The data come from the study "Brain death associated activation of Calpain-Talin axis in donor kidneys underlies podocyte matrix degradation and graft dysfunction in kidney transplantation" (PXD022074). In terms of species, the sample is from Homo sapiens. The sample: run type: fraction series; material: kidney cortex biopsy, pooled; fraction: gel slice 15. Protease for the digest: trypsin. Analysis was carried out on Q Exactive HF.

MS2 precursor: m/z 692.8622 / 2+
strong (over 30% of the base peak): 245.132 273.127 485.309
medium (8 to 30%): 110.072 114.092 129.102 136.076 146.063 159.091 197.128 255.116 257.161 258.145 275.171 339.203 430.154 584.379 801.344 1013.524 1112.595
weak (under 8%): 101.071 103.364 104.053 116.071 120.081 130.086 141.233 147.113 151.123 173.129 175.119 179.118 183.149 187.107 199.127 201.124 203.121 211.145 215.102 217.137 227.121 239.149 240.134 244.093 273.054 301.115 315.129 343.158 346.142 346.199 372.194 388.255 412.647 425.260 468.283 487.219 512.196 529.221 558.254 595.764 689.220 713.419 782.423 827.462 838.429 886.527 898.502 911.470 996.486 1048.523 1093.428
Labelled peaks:
485.309: y4
245.132: a2
273.127: b2
197.128: int. VP
1013.524: y9
339.203: int. PIQ
1112.595: y10
275.171: y2
258.145: y2-17
257.161: y2-18
584.379: y5
255.116: b2-18
430.154: int. DANE
801.344: b7
129.102: y1-18
487.219: b4
898.502: y8
827.462: y7
211.145: int. PI
101.071: imm(Q)
147.113: y1
183.149: int. PI-28
372.194: b3
713.419: y6
244.093: int. NE
315.129: int. ANE
104.053: imm(M)
468.283: y4-17
388.255: y3
130.086: y1-17
558.254: b5
215.102: int. VD
301.115: int. DAN
187.107: int. VD-28
Peptide call: [Delta:H(2)C(2)]-VM[Oxidation]VDANEVPIQK
Est. probability: 90%
Calculated monoisotopic mass: 1383.7068 Da; Precursor error: +2.2 ppm; Matched intensity: 76%; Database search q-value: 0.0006; Organism: Homo sapiens; Precursor neutral mass: 1383.710 Da; Residues whose order the peaks leave open: V1-M2